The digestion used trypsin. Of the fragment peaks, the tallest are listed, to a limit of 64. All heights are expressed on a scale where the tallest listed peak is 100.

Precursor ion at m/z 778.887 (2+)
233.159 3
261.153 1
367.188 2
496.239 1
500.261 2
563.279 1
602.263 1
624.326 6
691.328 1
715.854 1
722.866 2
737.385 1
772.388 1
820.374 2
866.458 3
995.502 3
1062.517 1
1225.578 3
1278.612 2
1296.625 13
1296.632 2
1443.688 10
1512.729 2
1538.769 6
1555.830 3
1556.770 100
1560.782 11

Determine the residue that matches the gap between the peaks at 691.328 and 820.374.
Observed difference: 129.046. Matching residue: glutamate (E). Residue mass: 129.043.

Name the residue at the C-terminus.
Lysine (K).

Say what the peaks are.
y4+ (496.239), y5+ +K (624.326), y7+ +EI (866.458), y8+ +E (995.502), y10+ +TE (1225.578), y11+ +A (1296.632), y12+ +F (1443.688), b6+ (691.328), b7+ +E (820.374), y11-H2O+ (1278.612), precursor+ (1556.770)

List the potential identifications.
{"IFATEEEIKEYGK": "99%"}

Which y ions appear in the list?
y4, y5, y7, y8, y10, y11 and y12.